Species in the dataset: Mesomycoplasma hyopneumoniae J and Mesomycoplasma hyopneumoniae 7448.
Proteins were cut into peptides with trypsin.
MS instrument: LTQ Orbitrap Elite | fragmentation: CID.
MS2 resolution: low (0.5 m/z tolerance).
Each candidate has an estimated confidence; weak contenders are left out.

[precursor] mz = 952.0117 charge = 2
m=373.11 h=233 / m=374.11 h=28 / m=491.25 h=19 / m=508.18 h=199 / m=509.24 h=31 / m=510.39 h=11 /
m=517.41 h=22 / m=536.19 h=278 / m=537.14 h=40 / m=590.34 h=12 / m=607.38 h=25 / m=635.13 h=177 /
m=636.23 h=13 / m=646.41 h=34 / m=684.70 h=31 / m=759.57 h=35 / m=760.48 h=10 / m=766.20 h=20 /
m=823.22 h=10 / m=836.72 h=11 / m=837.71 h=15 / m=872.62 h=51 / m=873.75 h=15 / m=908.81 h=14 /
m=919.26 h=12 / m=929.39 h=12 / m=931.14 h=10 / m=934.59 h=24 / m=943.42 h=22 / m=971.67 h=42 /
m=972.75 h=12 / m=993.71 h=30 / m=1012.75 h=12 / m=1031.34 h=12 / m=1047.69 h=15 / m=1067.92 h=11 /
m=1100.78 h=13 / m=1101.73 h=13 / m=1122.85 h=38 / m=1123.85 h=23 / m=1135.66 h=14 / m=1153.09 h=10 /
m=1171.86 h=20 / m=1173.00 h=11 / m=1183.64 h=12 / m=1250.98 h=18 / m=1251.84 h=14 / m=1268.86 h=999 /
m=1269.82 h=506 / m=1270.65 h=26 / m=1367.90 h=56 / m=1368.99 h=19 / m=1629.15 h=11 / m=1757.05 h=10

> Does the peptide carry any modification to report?
Yes, record cyclisation to pyroglutamate on the N-terminus.

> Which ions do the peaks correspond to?
m/z 517.41: y4
m/z 646.41: y5
m/z 759.57: y6
m/z 872.62: y7
m/z 971.67: y8
m/z 1268.86: y11
m/z 635.13: y11^2
m/z 1367.90: y12
m/z 684.70: y12^2
m/z 373.11: b3
m/z 536.19: b4
m/z 508.18: a4
m/z 607.38: a5
m/z 374.11: b3+i
m/z 537.14: b4+i
m/z 760.48: y6+i
m/z 873.75: y7+i
m/z 972.75: y8+i
m/z 1269.82: y11+i
m/z 1368.99: y12+i

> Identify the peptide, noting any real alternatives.
1. [Gln->pyro-Glu]-QFNYVPAEVLIEKIEK - 0.99

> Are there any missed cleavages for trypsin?
No cut occurred after K13, so the count is 1.

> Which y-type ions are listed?
y4, y5, y6, y7, y8, y11 and y12.